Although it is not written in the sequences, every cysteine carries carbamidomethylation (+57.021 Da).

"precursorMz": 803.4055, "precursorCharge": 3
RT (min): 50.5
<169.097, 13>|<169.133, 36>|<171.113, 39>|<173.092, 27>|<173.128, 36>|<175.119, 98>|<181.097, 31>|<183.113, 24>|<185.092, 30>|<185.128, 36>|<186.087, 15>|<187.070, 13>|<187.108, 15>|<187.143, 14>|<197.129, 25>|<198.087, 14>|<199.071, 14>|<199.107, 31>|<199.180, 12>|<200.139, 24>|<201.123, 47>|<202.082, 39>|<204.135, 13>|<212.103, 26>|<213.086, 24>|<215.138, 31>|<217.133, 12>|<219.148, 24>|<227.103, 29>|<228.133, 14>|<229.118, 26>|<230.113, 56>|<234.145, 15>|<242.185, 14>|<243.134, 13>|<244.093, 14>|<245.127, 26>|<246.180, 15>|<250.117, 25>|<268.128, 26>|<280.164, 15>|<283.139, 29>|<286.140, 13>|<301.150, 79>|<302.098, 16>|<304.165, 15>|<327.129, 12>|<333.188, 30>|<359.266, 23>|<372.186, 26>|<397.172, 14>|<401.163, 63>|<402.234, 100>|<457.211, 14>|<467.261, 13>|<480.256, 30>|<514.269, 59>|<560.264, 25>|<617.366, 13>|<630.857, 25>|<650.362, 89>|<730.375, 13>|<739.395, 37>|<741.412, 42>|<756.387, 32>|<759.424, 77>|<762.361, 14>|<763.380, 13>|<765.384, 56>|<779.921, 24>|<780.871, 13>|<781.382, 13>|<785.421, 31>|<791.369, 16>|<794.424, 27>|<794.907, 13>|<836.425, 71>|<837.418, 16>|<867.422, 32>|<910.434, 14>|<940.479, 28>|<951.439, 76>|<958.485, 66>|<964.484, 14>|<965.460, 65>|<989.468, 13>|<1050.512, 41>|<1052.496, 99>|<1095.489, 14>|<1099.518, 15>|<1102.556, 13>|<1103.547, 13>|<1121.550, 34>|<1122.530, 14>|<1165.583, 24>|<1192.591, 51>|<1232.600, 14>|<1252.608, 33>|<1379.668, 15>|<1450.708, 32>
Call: GSATKDPVTTPTSLSEADGLFASR, probability 99%
Mods: none | Chemical formula: C102H166N28O39 | Monoisotopic mass: 2407.1867 Da | Precursor error: +3.3 ppm | Intensity explained: 29% | Backbone bonds with an ion: 13 of 23 | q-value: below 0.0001 | From protein: Peptidase S59 domain-containing protein (PTTT1_LOCUS11406, A0A8J9T8E7) | Precursor neutral mass: 2407.195 Da | Residues whose order the peaks leave open: G1-D6, P7-V8, P11-T12, G19-L20, A22-S23
Assigned peaks:
175.12 → y1
333.19 → y3
480.26 → y4
650.36 → y6
765.38 → y7
836.43 → y8
965.46 → y9
1052.50 → y10
1165.58 → y11
1252.61 → y12
1450.71 → y14
560.26 → b6
756.39 → b8
958.49 → b10
245.13 → y2-NH3
198.09 → b3-H2O
940.48 → b10-H2O
244.09 → internal-ADG
268.13 → internal-PTS-H2O
286.14 → internal-PTS

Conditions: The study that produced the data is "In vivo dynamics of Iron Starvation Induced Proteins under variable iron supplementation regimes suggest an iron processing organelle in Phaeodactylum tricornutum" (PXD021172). The biological material was derived from Phaeodactylum tricornutum. The sample: material: cells. Digestion was done with trypsin. Instrument | Q Exactive Plus.